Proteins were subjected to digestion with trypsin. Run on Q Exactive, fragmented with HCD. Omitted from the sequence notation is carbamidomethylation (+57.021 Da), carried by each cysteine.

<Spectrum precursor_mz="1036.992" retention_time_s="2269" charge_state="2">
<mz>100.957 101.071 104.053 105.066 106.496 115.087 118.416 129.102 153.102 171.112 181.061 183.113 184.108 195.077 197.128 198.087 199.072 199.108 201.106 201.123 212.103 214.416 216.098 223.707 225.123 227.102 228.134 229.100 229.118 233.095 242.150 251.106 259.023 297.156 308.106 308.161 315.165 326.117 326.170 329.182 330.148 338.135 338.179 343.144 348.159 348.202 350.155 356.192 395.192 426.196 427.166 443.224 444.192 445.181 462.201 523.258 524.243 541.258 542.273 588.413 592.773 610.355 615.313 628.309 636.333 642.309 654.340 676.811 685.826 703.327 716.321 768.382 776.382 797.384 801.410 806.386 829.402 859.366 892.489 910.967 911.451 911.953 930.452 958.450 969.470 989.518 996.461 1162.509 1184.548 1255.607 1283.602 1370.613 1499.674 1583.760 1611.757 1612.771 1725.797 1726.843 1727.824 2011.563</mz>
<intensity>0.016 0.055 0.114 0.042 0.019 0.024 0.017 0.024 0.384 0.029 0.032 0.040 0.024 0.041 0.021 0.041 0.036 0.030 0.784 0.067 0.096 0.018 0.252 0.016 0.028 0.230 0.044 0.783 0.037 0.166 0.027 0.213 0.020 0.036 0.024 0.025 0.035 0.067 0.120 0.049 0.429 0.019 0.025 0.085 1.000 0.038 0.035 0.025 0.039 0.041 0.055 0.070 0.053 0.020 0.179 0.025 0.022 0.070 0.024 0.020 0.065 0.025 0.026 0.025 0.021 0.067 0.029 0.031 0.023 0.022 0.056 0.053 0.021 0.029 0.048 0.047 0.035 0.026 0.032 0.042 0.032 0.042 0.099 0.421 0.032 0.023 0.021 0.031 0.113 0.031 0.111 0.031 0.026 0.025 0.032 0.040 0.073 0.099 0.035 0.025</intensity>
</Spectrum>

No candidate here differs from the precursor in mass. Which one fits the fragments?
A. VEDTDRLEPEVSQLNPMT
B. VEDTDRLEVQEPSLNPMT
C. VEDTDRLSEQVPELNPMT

Best fit: A
Counting the matched b and y ions gives 16 for A, 11 for B and 10 for C.

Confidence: 99%
Matched peaks:
101.071 Q immonium
104.053 M immonium
184.108 int. NP-CO
198.087 int. SQ-H2O
199.108 int. EP-CO
201.106 int. PM-CO
201.123 a2
212.103 int. NP
216.098 int. SQ
227.102 int. EP
228.134 int. LN
229.100 int. PM
229.118 b2
233.095 y2-H2O
242.150 int. QL
251.106 y2
297.156 int. VSQ-H2O
308.161 int. PEV-H2O
315.165 int. VSQ
326.170 int. PEV
329.182 int. SQL
330.148 y3-H2O
343.144 int. NPM
348.159 y3
356.192 int. QLN
443.224 int. SQLN
444.192 y4-H2O
445.181 y4-NH3
462.201 y4
541.258 int. PEVSQ
592.773 b10^2+
642.309 b11^2+
676.811 b12-H2O^2+
685.826 b12^2+
716.321 b6
797.384 b14-H2O^2+
801.410 a7
806.386 b14^2+
829.402 b7
911.953 b16^2+
930.452 a8
958.450 b8
1184.548 b10
1283.602 b11
1611.757 b14
1612.771 b14 isotope
1725.797 b15